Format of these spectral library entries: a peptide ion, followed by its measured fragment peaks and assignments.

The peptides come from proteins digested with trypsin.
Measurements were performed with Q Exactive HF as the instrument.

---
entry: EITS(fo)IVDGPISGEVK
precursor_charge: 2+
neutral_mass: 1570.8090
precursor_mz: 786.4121
peakList:
  110.071: 39
  120.081: 179
  129.066: 43
  129.102: 174  # y1-H2O
  130.086: 88  # y1-NH3
  136.076: 149
  143.118: 29
  147.113: 161  # y1
  153.066: 44
  169.133: 29
  170.117: 32
  171.076: 44
  175.119: 80
  183.112: 31  # int. IS-H2O
  183.149: 103  # int. PI-CO
  185.129: 35
  185.165: 42
  197.128: 282
  201.123: 87  # int. IS
  210.857: 151
  211.142: 28  # int. PI
  215.139: 999  # a2
  217.080: 32  # int. TS(fo)
  225.123: 163  # b2-H2O
  229.118: 99  # int. S(fo)I
  235.107: 32
  243.134: 308  # b2
  245.076: 39
  246.180: 113  # y2
  249.121: 30
  274.101: 44  # int. SGE
  284.160: 286
  298.176: 43  # int. PIS
  308.160: 86
  312.153: 30  # int. ITS(fo)-H2O
  326.170: 258  # b3-H2O
  330.166: 38  # int. ITS(fo)
  344.182: 35  # b3
  355.198: 46  # int. GPIS
  373.171: 28  # int. SGEV
  377.181: 355
  383.192: 29  # int. DGPI
  395.191: 263
  413.204: 210
  423.188: 103
  432.247: 154  # y4
  441.197: 75  # b4-H2O
  459.207: 37  # b4
  508.278: 93
  519.277: 379  # y5
  526.286: 99
  541.262: 45
  640.327: 37
  656.288: 33
  729.411: 209  # y7
  755.360: 43
  854.410: 32
  883.454: 33  # y9-H2O
  901.461: 645  # y9
  982.516: 34  # y10-H2O
  1000.530: 486  # y10
  1113.608: 93  # y11
  1228.630: 86  # y12
  1329.684: 128  # y13
ID confidence: probable, 90%

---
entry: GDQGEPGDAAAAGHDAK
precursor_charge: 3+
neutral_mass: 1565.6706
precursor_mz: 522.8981
peakList:
  110.805: 105
  113.130: 96
  116.066: 97
  127.051: 158
  129.103: 232  # y1-H2O
  139.023: 117
  147.114: 117  # y1
  149.045: 123
  162.892: 112
  167.056: 546
  169.053: 164
  169.076: 97
  171.150: 151
  173.056: 147  # b2
  211.389: 676
  270.109: 429
  279.501: 112
  299.060: 631
  300.061: 763
  301.060: 999
  302.059: 603
  303.102: 105
  346.976: 181
  347.974: 117
  348.972: 125
  361.029: 138
  381.152: 126
  418.030: 116
  527.260: 197  # y5
  540.758: 243  # y12^2
  566.862: 106
  598.285: 129  # y6
  669.331: 209  # y7
  705.687: 103
  740.359: 149  # y8
  983.444: 138  # y11
  1217.872: 103
ID confidence: secure, 99%